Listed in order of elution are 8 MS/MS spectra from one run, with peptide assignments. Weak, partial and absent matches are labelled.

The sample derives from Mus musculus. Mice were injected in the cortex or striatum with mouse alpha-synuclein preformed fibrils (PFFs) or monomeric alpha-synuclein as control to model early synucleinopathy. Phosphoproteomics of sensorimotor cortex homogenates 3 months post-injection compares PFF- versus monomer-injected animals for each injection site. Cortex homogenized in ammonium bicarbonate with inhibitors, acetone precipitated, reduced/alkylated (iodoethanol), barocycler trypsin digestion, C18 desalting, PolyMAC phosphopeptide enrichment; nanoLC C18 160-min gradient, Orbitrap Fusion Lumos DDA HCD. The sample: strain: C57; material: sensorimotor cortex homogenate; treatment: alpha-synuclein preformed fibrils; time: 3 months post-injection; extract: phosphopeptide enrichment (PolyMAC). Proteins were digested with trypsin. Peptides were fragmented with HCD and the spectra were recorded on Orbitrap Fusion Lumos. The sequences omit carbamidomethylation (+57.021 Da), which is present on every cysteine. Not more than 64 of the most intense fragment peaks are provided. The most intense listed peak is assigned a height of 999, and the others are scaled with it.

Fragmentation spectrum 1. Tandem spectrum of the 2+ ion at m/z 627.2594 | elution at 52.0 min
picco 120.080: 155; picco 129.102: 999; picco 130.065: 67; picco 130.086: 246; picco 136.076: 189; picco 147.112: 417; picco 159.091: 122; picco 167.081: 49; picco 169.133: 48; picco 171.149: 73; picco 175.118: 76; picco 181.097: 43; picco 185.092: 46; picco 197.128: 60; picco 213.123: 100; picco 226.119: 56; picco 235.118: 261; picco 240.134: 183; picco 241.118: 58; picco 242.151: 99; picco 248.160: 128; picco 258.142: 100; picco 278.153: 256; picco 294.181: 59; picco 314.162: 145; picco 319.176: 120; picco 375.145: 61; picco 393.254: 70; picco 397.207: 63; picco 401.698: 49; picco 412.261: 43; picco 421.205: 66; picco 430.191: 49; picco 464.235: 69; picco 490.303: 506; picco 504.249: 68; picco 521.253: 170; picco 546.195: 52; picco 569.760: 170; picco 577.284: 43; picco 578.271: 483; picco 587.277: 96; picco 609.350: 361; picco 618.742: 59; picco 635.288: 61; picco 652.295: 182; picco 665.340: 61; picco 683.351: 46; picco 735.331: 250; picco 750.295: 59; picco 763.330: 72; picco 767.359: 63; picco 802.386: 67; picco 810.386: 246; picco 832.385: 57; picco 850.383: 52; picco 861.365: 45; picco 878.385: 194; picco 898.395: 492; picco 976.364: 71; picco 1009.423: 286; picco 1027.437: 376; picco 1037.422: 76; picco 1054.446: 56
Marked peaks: 129.102 [y1-H2O], 130.086 [y1-NH3], 136.076 [Y immonium], 147.112 [y1], 159.091 [W immonium], 240.134 [b2-H2O], 241.118 [b2-NH3], 258.142 [b2], 278.153 [y2], 375.145 [int(MGW)], 421.205 [b3], 464.235 [y3], 504.249 [b4-H3PO4], 521.253 [y4], 578.271 [prec-H3PO4 2+], 618.742 [prec-NH3 2+], 635.288 [b5-H3PO4], 652.295 [y5], 735.331 [y6-H3PO4], 878.385 [b7-H3PO4], 898.395 [y7-H3PO4], 976.364 [b7], 1009.423 [b8-H3PO4], 1027.437 [y8-H3PO4]
Candidates:
#1 KEYT[Phospho]MGWMK | 0.99
Formula: C53H81N12O17PS2
Theoretical neutral mass: 1252.5022 Da
Share of listed intensity explained: 58%
Organism: Mus musculus

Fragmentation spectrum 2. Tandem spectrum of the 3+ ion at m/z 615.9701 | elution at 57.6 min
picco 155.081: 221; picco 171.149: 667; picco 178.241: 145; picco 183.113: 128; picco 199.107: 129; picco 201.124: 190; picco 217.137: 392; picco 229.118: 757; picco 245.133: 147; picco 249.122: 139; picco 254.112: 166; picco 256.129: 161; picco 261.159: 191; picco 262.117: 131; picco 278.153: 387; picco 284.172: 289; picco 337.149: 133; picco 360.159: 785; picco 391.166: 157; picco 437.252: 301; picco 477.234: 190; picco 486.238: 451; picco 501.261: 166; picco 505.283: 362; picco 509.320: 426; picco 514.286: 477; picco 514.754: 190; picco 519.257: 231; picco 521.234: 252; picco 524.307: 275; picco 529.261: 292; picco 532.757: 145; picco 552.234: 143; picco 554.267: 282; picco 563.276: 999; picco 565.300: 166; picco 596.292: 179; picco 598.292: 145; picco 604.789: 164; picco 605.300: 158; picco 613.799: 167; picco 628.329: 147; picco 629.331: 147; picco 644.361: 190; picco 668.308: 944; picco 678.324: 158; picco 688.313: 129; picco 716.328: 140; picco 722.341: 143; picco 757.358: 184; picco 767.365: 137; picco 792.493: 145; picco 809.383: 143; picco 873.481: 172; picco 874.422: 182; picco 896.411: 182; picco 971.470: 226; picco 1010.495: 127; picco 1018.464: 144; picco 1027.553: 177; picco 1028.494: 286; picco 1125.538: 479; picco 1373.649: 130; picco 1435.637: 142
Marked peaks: 155.081 [int(PG)], 199.107 [int(TP)], 201.124 [a2], 217.137 [int(MI-CO)], 229.118 [b2], 245.133 [int(MI)], 249.122 [int(FT)], 256.129 [int(TPG)], 261.159 [int(IF)], 284.172 [y2], 360.159 [b3], 437.252 [y8-H3PO4 2+], 477.234 [y8-H2O 2+], 486.238 [y8 2+], 509.320 [y4], 514.286 [y10-H3PO4 2+], 514.754 [y9 2+], 554.267 [y10-H2O 2+], 563.276 [y10 2+], 604.789 [y11-H2O 2+], 613.799 [y11 2+], 678.324 [y12-H2O 2+], 874.422 [y7], 971.470 [y8], 1028.494 [y9], 1125.538 [y10], 1373.649 [y12]
Candidates:
#1 IDMIFTPGPPST[Phospho]PKHK | 0.80
#2 IDMIFTPGPPS[Phospho]TPKHK | 0.15
The doubt is over which residue is modified.
Organism: Mus musculus

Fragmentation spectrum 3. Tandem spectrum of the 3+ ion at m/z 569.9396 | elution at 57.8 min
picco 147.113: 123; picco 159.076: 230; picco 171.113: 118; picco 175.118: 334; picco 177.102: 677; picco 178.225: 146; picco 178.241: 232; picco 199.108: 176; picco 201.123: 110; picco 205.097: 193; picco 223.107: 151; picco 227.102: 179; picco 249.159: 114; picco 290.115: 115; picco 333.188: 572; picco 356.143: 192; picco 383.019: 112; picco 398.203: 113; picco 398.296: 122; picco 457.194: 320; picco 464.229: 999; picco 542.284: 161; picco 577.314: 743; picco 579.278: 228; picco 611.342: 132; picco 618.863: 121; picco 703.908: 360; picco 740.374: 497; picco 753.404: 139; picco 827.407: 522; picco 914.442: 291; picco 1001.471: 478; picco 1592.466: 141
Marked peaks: 159.076 [b2], 171.113 [int(GL)], 175.118 [y1], 290.115 [int(MSA)], 333.188 [y3], 464.229 [y4], 577.314 [y5], 579.278 [b6], 740.374 [y6], 827.407 [y7], 914.442 [y8], 1001.471 [y9]
Candidates:
#1 SAYSGLQSSSYLMSAR | 0.99
Formula: C72H114N20O26S
Theoretical neutral mass: 1706.7934 Da
Share of listed intensity explained: 56%
Organism: Mus musculus

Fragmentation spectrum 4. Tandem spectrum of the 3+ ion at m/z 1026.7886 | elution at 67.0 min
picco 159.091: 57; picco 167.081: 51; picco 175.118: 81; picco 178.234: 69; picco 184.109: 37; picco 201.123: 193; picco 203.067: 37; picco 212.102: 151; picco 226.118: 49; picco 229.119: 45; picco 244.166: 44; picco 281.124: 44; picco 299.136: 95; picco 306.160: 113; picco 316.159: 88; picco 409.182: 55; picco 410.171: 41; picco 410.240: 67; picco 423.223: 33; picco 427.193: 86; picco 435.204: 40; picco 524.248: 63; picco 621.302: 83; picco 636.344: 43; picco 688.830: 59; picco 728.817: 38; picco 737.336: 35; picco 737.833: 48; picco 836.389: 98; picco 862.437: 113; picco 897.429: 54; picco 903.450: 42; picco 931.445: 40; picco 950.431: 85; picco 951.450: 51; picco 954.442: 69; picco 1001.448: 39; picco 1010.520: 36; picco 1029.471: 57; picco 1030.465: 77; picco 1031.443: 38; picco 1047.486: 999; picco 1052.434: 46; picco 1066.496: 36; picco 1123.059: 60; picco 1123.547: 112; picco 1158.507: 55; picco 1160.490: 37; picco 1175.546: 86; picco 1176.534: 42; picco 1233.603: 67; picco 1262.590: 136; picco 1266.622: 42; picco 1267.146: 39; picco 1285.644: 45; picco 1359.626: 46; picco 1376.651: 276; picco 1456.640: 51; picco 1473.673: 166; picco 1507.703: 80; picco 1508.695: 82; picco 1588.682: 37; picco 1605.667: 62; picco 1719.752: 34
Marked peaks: 159.091 [W immonium], 175.118 [y1], 184.109 [int(PN-CO)], 201.123 [int(ID-CO)], 212.102 [int(PN)], 226.118 [int(QP)], 229.119 [int(ID)], 281.124 [int(PNS-H2O)], 299.136 [int(PNS)], 306.160 [y2], 423.223 [int(PPID)], 427.193 [int(PNSQ)], 435.204 [y3], 524.248 [y9 2+], 621.302 [y5], 688.830 [b13-H3PO4 2+], 728.817 [b13-H2O 2+], 737.336 [y13 2+], 737.833 [b13 2+], 836.389 [y7], 897.429 [b8-H3PO4], 950.431 [y8], 954.442 [b9-H3PO4], 1029.471 [y9-H2O], 1030.465 [y9-NH3], 1047.486 [y9], 1052.434 [b9], 1158.507 [y10-NH3], 1175.546 [y10], 1176.534 [y21-NH3 2+], 1233.603 [y22 2+], 1262.590 [y11], 1359.626 [b12], 1376.651 [b13-H3PO4], 1456.640 [b13-H2O], 1473.673 [y13], 1507.703 [b14-H3PO4], 1508.695 [b14-H3PO4 isotope], 1588.682 [b14-NH3], 1605.667 [b14], 1719.752 [y15]
Candidates:
#1 TGTWS[Phospho]PERGPPIDMPNSQPNSQSVEMR | 0.75
#2 TGT[Phospho]WSPERGPPIDMPNSQPNSQSVEMR | 0.15
#3 T[Phospho]GTWSPERGPPIDMPNSQPNSQSVEMR | 0.05
The doubt is over which residue is modified.

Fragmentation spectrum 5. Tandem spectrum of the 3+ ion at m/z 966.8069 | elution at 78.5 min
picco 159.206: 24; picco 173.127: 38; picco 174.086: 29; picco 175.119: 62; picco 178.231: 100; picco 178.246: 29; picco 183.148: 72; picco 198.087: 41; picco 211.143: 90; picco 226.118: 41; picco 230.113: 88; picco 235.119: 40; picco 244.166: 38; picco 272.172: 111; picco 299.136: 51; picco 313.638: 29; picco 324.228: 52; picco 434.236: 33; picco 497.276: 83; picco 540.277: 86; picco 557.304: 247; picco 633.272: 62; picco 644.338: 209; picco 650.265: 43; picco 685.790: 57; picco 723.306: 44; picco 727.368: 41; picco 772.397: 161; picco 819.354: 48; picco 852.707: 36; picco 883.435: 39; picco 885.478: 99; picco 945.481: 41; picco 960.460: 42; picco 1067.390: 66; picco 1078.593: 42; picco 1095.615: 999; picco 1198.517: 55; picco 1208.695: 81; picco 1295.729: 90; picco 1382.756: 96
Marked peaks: 174.086 [a2], 175.119 [y1], 183.148 [int(LP-CO)], 211.143 [int(LP)], 226.118 [int(QP)], 230.113 [int(TAG)], 235.119 [int(PH)], 324.228 [int(LPL)], 434.236 [y8-H2O 2+], 540.277 [y5-NH3], 557.304 [y5], 633.272 [b6-H3PO4], 644.338 [y6], 650.265 [b12-H2O 2+], 685.790 [b13-H2O 2+], 723.306 [b14 2+], 772.397 [y7], 885.478 [y8], 1078.593 [y10-NH3], 1095.615 [y10], 1208.695 [y11], 1295.729 [y12], 1382.756 [y13]
Candidates:
#1 NSQPHS[Phospho]PTSSLTAGASSLPLLQSPPSTR | 0.60
#2 NS[Phospho]QPHSPTSSLTAGASSLPLLQSPPSTR | 0.10
#3 NSQPHSPTSS[Phospho]LTAGASSLPLLQSPPSTR | 0.05
#4 NSQPHSPTSSLT[Phospho]AGASSLPLLQSPPSTR | 0.05
The doubt is over which residue is modified.

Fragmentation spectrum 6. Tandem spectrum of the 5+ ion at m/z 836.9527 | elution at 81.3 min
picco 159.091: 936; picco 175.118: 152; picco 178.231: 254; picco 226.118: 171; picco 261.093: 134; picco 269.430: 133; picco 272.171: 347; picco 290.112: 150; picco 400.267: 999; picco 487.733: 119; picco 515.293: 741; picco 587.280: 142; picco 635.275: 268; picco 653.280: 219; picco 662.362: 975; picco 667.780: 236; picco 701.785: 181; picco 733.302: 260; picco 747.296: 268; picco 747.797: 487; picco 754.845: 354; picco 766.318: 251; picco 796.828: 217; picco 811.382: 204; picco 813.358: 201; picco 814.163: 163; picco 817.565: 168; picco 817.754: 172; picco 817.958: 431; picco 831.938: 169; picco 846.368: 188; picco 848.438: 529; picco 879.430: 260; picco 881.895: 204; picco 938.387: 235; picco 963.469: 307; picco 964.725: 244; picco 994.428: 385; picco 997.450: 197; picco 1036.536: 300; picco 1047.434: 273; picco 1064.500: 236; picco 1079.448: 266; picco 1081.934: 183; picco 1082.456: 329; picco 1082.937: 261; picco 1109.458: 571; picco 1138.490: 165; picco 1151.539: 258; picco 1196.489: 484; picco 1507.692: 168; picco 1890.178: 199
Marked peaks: 159.091 [W immonium], 175.118 [y1], 272.171 [y2], 400.267 [y3], 515.293 [y4], 635.275 [b5], 662.362 [y5], 747.296 [b12 2+], 766.318 [b6], 796.828 [b13 2+], 846.368 [b14 2+], 848.438 [y6], 938.387 [b16-H3PO4 2+], 963.469 [y7], 994.428 [b8], 1081.934 [b19-H3PO4 2+], 1109.458 [b9], 1196.489 [b10], 1507.692 [y12]
Candidates:
#1 REEGYMLDDSHCVVS[Phospho]DSEAYHLGQEETDWFDKPR | 0.60
#2 REEGYMLDDSHCVVSDS[Phospho]EAYHLGQEETDWFDKPR | 0.35
The doubt is over which residue is modified.
Organism: Mus musculus

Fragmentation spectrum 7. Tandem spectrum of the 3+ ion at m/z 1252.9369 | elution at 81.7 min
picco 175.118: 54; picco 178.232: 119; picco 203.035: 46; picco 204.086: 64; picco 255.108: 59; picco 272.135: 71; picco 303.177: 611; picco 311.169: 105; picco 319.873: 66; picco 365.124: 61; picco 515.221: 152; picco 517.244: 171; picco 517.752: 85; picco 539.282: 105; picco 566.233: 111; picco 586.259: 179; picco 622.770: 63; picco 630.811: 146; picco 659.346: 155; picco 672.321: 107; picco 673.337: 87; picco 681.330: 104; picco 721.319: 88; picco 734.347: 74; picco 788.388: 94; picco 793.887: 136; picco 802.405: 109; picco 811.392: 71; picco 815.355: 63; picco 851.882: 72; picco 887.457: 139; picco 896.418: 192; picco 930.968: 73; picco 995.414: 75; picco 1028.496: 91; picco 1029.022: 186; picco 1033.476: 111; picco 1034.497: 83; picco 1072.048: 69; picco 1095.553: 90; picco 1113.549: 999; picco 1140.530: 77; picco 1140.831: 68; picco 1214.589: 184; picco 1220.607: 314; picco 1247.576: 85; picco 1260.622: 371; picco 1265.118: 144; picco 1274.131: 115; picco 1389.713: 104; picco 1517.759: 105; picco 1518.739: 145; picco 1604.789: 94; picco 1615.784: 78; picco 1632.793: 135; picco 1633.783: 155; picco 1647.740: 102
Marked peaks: 175.118 [y1], 255.108 [b2-NH3], 272.135 [b2], 303.177 [y2], 311.169 [int(PNV)], 515.221 [b5-H3PO4], 517.244 [b10-H3PO4 2+], 539.282 [int(PVNID)], 566.233 [b10 2+], 586.259 [b6-H3PO4], 622.770 [b11 2+], 630.811 [y10 2+], 659.346 [y5], 681.330 [b13-H3PO4 2+], 721.319 [b13-H2O 2+], 788.388 [y6], 887.457 [y7], 896.418 [b9-H3PO4], 1033.476 [b10-H3PO4], 1095.553 [y9-H2O], 1113.549 [y9], 1214.589 [y31 3+], 1260.622 [y10], 1517.759 [y12], 1632.793 [y13], 1633.783 [y13 isotope]
Candidates:
#1 DRSSS[Phospho]APNVHINTIEPVNIDEKFPEVELQDQR | 0.50
#2 DRSS[Phospho]SAPNVHINTIEPVNIDEKFPEVELQDQR | 0.25
#3 DRS[Phospho]SSAPNVHINTIEPVNIDEKFPEVELQDQR | 0.25
The doubt is over which residue is modified.
Organism: Mus musculus

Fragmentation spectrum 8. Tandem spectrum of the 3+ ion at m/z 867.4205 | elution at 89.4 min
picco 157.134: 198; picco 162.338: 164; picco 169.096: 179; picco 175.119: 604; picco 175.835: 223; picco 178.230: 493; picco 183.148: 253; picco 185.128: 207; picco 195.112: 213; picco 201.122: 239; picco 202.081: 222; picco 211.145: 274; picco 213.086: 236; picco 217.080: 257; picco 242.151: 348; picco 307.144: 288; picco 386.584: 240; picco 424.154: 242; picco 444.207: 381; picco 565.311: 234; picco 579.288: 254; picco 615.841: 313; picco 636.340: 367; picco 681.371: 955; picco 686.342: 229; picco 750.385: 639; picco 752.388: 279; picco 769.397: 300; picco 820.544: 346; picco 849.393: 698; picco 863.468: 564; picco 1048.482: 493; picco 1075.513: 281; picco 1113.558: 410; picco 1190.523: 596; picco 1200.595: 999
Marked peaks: 175.119 [y1], 183.148 [int(PL-CO)], 201.122 [int(LS)], 211.145 [int(PL)], 213.086 [int(PD)], 565.311 [y4], 636.340 [y5], 750.385 [y6], 849.393 [b7], 863.468 [y7], 1075.513 [b19 2+], 1113.558 [y9], 1190.523 [b10], 1200.595 [y10]
Candidates:
#1 VRLTS[Phospho]PDPEDPLSSYINANYIR | 0.80
#2 VRLT[Phospho]SPDPEDPLSSYINANYIR | 0.10
The doubt is over which residue is modified.
Organism: Mus musculus